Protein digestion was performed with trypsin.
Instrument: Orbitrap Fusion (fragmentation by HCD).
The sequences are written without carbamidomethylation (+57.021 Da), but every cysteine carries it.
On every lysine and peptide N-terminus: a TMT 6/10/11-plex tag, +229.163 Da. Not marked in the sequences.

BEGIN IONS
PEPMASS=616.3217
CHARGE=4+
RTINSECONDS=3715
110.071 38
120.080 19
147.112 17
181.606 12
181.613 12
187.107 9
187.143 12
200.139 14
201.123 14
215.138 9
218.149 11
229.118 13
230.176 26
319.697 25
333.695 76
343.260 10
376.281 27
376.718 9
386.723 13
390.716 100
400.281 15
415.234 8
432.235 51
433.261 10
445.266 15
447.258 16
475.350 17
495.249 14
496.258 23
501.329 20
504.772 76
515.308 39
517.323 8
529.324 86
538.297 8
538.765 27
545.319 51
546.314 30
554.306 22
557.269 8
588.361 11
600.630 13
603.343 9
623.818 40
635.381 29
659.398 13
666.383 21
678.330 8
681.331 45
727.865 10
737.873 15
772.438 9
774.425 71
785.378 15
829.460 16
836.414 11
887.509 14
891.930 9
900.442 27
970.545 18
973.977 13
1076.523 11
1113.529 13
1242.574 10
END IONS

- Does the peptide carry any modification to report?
  The answer is no.

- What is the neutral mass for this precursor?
  Taking the proton mass 1.00728 off the m/z and then multiplying by 4 gives 2461.258 Da.

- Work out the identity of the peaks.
  376.281 y1 +K
475.350 y2 +V
635.381 y3 +C
772.438 y4 +H
386.723 y4++
829.460 y5 +G
415.234 y5++
495.249 y6++ +C
1076.523 y7 +S
538.765 y7++
623.818 y9++ +GL
681.331 y10++ +D
737.873 y11++ +L
445.266 b2 +SQ
546.314 b3 +T
659.398 b4 +I
774.425 b5 +D
887.509 b6 +L
970.545 b7-H2O
110.071 immonium H

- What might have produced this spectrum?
  SQTIDLTLDGLSCGHCVK
Confidence: highly likely, 90%
Alternative assignments: none

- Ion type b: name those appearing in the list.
  b2, b3, b4, b5 and b6.

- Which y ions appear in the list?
  y1, y2, y3, y4, y5, y6, y7, y9, y10 and y11.

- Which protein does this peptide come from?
  Copper-exporting P-type ATPase (copA, Q8XD24), residues 2 to 19.

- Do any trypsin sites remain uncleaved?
  None were missed.